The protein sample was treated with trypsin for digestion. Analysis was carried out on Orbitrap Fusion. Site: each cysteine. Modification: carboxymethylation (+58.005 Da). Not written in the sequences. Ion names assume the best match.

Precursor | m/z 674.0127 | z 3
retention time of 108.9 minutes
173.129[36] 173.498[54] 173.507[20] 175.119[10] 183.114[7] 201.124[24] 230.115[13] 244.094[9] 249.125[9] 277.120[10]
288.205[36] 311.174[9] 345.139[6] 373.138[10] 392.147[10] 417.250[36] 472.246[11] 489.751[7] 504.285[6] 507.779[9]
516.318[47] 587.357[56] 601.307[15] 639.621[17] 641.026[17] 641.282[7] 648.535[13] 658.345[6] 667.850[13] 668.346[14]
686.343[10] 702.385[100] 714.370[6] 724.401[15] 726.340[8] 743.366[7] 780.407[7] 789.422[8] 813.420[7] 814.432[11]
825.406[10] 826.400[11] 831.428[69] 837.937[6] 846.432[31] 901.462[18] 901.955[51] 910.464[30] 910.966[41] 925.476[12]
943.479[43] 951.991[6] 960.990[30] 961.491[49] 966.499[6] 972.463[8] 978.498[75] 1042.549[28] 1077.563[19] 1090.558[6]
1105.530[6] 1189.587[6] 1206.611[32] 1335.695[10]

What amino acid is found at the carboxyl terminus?
Arginine, symbol R.

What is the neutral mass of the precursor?
2019.016 Da, found by subtracting 1.00728 from the m/z and multiplying the difference by 3.

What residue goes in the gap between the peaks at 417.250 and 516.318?
That is a gap of 99.068, so it matches valine (V) (residue mass 99.068).

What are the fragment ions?
175.119  y1+
288.205  y2+
417.250  y3+
516.318  y4+
587.357  y5+
702.385  y6+
831.428  y7+
978.498  y8+
489.751  y8++
1077.563  y9+
1206.611  y10+
667.850  y11++
724.401  y12++
846.432  y14++
910.464  y15++
960.990  y16++
201.124  b2+
686.343  b6+
814.432  b7+
943.479  b8+
472.246  b8++
1042.549  b9+
813.420  y7-H2O+
1189.587  y10-NH3+
780.407  y13-NH3++
901.462  y15-H2O++
901.955  y15-NH3++
951.991  y16-H2O++
183.114  b2-H2O+
311.174  b3-H2O+
925.476  b8-H2O+
173.129  a2+
658.345  a6+
668.346  precursor-NH3+++
230.115  internal-TQ
244.094  internal-QD
249.125  internal-FE-CO
277.120  internal-FE
373.138  internal-QDE
392.147  internal-FED
504.285  internal-KEVF
910.966  y15++ M+1
961.491  y16++ M+1

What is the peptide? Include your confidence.
VTQDELKEVFEDAVEIR - near certain